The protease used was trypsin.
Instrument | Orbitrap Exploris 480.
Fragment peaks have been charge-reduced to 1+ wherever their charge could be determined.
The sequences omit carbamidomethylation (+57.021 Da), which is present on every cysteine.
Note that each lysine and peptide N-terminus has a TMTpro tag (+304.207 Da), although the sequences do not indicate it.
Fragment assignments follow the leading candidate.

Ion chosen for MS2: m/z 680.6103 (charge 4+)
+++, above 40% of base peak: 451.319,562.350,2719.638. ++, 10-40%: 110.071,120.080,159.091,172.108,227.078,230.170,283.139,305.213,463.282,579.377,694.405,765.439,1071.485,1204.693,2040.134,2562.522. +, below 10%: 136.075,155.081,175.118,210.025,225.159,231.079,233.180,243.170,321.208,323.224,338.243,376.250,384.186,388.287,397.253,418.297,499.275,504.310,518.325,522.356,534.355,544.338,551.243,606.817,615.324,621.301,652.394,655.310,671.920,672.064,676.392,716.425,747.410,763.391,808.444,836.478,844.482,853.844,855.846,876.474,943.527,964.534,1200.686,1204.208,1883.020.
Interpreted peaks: 562.35 b_3 | 451.32 y_1 | 579.38 y_3 | 694.41 y_4 | 463.28 b_2 | 283.14 int(PGQ) | 305.21 whole tag | 120.08 imm. F | 765.44 y_5 | 534.36 a_3 | 716.43 b_5 | 522.36 y_2 | 676.39 y_4-H2O | 544.34 b_3-H2O | 844.48 b_6 | 384.19 int(PGQT)
Leading candidate: GTVPGQTSSGAFMTLQSADGAK
Assignment confidence: 90%
Runners-up: nothing close
PTMs: only the fixed ones
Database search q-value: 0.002
Observed mass: 2718.412 Da
Stretches of unproven order: G1-T2, P4-G5, T7-S17